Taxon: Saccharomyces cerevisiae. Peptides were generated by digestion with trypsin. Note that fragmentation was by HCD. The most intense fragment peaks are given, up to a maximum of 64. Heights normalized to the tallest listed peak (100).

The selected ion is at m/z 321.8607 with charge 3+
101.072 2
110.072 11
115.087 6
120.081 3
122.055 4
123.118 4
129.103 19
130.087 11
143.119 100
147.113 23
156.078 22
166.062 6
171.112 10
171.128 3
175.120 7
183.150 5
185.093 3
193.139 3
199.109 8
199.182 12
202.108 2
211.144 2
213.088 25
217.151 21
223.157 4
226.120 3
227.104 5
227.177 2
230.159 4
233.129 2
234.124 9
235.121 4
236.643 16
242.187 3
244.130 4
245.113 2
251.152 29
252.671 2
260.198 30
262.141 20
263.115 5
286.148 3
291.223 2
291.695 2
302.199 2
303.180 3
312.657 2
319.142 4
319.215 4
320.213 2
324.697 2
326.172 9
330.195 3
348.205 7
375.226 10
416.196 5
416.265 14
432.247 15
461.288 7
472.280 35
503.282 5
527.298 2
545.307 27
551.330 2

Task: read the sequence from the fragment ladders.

Precursor neutral mass is 962.560 Da (m/z 321.8607, charge state 3+).

y ladder, starting at 19.018 for water plus a proton, read from the C-terminus:
y1 147.113: +128.095 = K
y2 262.141: +115.028 = D
y3 375.226: +113.085 = L/I
y4 432.247: +57.021 = G
y5 503.282: +71.035 = A
Going from the last y ion to the whole peptide (MH+): 460.29 = residues not identified by this step

Reading the b ions from the N-terminus, with a proton (1.007) as the start:
b2 251.152: +250.145 = a gap that fits H + L/I (order open)
b3 348.205: +97.053 = P
b4 461.288: +113.083 = L/I

The steps fix (250.145 Da)PLAGLDK, where a mass stands for residues that they leave open. L = Leu or Ile.

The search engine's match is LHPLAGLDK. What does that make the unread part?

250.145 = LH (calculated 250.143)
Peptide mass: 962.555 Da (calculated).

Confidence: near certain
Assignments: b(2) = 251.152 | y(1) = 147.113 | y(2) = 262.141 | y(1)-H2O = 129.103 | y(4) = 432.247 | immonium H = 110.072 | y(1)-NH3 = 130.087 | y(3) = 375.226 | b(4) = 461.288 | b(3) = 348.205 | y(5) = 503.282 | a(2) = 223.157 | y(2)-H2O = 244.130 | b(3)-H2O = 330.195 | y(2)-NH3 = 245.113 | a(3) = 320.213